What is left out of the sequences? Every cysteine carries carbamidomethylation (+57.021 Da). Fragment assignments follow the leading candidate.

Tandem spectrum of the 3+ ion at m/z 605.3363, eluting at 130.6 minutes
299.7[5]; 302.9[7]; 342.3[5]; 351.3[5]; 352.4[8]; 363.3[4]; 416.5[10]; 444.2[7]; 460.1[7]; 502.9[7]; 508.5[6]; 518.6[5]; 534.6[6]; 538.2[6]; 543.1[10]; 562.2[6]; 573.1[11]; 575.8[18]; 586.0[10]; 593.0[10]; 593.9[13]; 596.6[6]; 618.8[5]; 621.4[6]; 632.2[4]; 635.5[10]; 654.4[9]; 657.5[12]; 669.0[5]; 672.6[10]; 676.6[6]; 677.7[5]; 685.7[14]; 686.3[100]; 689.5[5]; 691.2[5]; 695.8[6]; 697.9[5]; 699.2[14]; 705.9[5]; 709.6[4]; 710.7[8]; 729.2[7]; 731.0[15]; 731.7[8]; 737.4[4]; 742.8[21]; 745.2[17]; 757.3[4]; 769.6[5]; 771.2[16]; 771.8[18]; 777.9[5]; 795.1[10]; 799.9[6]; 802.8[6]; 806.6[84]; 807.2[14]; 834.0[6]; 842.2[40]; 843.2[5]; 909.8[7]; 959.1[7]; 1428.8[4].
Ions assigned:
b5: 444.2
y12(2+): 657.5
y13(2+): 686.3
y14(2+): 742.8
y15(2+): 771.2
b16(2+): 771.8
y16(2+): 806.6
y17(2+): 842.2
Assignment: MAAGLGADVSILDKSLPR
How sure: 0.90
PTMs: none
Elemental formula: C78H136N22O25S
Precursor mass error: +5.7 ppm
Matched intensity: 42%
Cleavages seen: 7 of 17
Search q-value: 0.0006
Order not fixed by the main ion series: A7-L16, P17-R18

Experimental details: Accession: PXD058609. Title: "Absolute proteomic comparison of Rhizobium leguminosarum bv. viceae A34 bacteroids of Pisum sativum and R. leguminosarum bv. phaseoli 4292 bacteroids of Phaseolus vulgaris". The sample: material: root nodule bacteroids. Digestion: trypsin. Setup: LTQ Orbitrap, CID. The fragment scans are low resolution (about ±0.5 m/z).